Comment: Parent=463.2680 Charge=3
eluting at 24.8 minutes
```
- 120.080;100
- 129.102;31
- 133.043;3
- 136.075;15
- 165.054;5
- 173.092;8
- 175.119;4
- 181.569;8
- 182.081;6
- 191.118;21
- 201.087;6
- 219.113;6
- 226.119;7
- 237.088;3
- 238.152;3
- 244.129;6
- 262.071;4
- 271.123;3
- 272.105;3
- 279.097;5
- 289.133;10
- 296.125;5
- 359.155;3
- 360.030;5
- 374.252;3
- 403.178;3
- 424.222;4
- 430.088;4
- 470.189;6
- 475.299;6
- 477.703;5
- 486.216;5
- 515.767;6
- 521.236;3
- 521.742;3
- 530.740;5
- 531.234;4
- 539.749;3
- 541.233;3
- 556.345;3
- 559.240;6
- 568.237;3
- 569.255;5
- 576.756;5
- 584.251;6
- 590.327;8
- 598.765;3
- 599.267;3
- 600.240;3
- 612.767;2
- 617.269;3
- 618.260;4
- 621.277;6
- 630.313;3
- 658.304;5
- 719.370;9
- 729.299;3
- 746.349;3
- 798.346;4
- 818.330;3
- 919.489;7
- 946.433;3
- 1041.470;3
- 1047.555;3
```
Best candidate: KVIQSLEDTAKR
Reliability: 90%
Modifications: none; Elemental formula: C59H106N18O20; Calculated mass: 1386.7831 Da; Measured neutral mass: 1386.782 Da; Order not fixed by the main ion series: K1-I3, A10-K11
Peak assignments: 719.370 (y6), 590.327 (y5), 919.489 (y8), 475.299 (y4), 515.767 (y9-NH3²⁺), 175.119 (y1), 556.345 (b5), 1047.555 (y9), 374.252 (y3), 238.152 (y4²⁺)

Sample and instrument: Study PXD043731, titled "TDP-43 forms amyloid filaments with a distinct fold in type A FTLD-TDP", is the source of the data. The sample was sourced from Homo sapiens. The protease here was chymotrypsin. The mass spectrometer used was Orbitrap Eclipse, with HCD as the fragmentation method.